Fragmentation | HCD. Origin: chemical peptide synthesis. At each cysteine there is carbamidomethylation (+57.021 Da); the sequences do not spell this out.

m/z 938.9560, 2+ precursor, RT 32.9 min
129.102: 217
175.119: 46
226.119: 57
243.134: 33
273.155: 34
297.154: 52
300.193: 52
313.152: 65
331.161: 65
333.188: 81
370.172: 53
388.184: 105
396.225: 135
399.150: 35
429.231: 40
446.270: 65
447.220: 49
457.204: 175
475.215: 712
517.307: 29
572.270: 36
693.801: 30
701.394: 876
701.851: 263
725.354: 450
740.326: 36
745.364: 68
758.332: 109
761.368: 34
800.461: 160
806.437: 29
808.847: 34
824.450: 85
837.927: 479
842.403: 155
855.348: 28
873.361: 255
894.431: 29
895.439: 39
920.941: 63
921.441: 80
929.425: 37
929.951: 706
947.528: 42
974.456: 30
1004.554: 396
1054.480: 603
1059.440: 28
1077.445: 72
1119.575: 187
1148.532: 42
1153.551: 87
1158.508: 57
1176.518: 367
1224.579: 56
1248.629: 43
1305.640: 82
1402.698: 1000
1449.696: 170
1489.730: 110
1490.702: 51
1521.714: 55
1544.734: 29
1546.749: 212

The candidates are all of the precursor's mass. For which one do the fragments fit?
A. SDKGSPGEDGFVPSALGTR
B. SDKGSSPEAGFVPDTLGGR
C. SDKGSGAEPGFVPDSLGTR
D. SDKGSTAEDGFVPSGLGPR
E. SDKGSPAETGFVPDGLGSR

SDKGSPGEDGFVPSALGTR (A). The number of matched b and y ions is 27 for A, 11 for B, 14 for C, 11 for D and 13 for E.

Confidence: 99%
Matched peaks: y1 at 175.12, int(KGS) at 273.16, b3-H2O at 313.15, b3 at 331.16, y3 at 333.19, b4-H2O at 370.17, b4 at 388.18, int(PGED) at 399.15, y4 at 446.27, a5 at 447.22, b5-H2O at 457.20, b5 at 475.22, y5 at 517.31, b6 at 572.27, y7 at 701.39, y14++ at 701.85, b8-H2O at 740.33, y15++ at 745.36, b8 at 758.33, y8 at 800.46, y17++ at 837.93, b9-H2O at 855.35, b9 at 873.36, y18++ at 895.44, parent-H2O++ at 929.95, y9 at 947.53, y10 at 1004.55, b11-H2O at 1059.44, b11 at 1077.45, y11 at 1119.58, b12-H2O at 1158.51, b12 at 1176.52, y12 at 1248.63, y13 at 1305.64, y14 at 1402.70, y15 at 1489.73, b16 at 1544.73, y16 at 1546.75